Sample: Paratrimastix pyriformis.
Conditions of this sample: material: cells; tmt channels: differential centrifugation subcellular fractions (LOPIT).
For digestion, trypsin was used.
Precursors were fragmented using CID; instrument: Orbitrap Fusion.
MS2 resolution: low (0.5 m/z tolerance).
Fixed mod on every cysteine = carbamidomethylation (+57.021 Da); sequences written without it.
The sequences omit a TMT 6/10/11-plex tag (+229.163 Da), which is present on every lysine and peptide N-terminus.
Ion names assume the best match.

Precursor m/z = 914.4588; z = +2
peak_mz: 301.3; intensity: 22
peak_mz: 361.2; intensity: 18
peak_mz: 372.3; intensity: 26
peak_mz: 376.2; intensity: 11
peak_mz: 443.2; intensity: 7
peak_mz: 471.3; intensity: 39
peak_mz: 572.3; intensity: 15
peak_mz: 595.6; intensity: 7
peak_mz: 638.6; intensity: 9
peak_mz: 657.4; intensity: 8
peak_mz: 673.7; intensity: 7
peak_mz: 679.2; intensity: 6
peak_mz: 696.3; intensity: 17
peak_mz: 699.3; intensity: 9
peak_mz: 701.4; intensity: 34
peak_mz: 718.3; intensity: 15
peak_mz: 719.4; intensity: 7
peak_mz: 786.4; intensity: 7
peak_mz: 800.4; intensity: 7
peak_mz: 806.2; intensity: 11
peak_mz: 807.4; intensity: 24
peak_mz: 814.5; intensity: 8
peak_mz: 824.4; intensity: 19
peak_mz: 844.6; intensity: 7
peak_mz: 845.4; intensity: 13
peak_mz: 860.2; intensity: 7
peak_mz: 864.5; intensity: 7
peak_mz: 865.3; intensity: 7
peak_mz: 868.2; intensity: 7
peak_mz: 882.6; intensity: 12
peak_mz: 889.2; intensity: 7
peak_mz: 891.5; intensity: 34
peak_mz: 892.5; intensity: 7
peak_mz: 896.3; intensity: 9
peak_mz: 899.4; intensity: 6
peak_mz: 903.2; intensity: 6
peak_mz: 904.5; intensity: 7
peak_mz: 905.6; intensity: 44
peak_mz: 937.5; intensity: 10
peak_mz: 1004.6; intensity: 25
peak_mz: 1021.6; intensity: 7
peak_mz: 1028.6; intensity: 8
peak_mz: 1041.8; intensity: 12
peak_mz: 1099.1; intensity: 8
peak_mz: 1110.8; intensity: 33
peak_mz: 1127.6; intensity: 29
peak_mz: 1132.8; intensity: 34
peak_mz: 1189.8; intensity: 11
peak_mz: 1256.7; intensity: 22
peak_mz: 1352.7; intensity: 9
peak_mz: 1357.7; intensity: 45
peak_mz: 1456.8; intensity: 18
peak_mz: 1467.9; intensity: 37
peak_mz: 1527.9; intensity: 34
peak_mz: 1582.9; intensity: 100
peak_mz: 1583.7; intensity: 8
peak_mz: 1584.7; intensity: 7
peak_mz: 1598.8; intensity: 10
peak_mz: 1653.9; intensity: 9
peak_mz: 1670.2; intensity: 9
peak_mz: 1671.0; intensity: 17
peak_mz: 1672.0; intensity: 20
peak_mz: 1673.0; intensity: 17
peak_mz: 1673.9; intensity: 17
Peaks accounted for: 361.2: y3+ +DAR; 696.3: y6+ +GYD; 824.4: y7+ +Q; 937.5: y8+ +L; 1127.6: y9+ +W[+3.9949]; 1256.7: y10+ +E; 1357.7: y11+ +T; 1456.8: y12+ +V; 1527.9: y13+ +A; 301.3: b1+ +A; 372.3: b2+ +A; 471.3: b3+ +V; 572.3: b4+ +T; 701.4: b5+ +E; 891.5: b6+ +W[+3.9949]; 1004.6: b7+ +L; 1132.8: b8+ +Q; 1189.8: b9+ +G; 1352.7: b10+ +Y; 1467.9: b11+ +D; 1582.9: b12+ +D; 1653.9: b13+ +A; 807.4: y7-NH3+; 443.2: a3+; 905.6: p-H2O++; 892.5: b6+ iso1; 1583.7: b12+ iso1
Rank 1: AAVTEW[+3.9949]LQGYDDAR - 0.90
Modifications: oxidation to kynurenine on W6
Formula: C77[13C]4H123N20[15N]O27
Calculated mass: 1826.9002 Da
Precursor error: +1.6 ppm
Intensity explained: 65%
Protein: Pyruvate:ferredoxin oxidoreductase (PAPYR_12211, A0ABQ8U3W5)
Precursor neutral mass: 1826.903 Da
Order not shown by the fragments: none